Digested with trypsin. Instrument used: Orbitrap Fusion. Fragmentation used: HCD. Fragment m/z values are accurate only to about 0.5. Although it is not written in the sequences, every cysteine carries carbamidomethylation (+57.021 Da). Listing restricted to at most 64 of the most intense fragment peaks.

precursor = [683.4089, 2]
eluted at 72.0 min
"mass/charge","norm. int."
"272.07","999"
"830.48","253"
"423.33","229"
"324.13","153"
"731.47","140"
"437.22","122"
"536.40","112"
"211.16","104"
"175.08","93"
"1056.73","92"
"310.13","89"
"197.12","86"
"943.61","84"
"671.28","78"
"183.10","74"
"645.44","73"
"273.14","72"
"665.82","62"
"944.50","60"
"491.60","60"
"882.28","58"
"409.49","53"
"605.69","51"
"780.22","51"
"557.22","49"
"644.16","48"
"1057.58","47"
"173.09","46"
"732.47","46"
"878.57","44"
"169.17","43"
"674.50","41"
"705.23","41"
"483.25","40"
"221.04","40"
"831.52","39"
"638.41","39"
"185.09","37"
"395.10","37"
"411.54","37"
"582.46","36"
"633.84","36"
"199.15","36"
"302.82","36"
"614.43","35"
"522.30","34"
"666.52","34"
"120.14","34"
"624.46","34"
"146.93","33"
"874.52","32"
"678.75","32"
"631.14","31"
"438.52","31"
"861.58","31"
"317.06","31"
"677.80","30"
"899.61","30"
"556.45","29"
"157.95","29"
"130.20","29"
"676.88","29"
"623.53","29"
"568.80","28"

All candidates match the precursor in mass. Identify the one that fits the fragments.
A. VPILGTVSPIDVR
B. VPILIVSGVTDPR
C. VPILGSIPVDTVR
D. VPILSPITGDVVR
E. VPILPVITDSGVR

B - VPILIVSGVTDPR.

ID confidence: almost certain, 99%
Assignments: 175.08 y1, 272.07 y2, 731.47 y7, 830.48 y8, 943.61 y9, 1056.73 y10, 197.12 b2, 310.13 b3, 423.33 b4, 536.40 b5, 878.57 b9, 169.17 a2, 732.47 y7 13C, 831.52 y8 13C, 944.50 y9 13C, 1057.58 y10 13C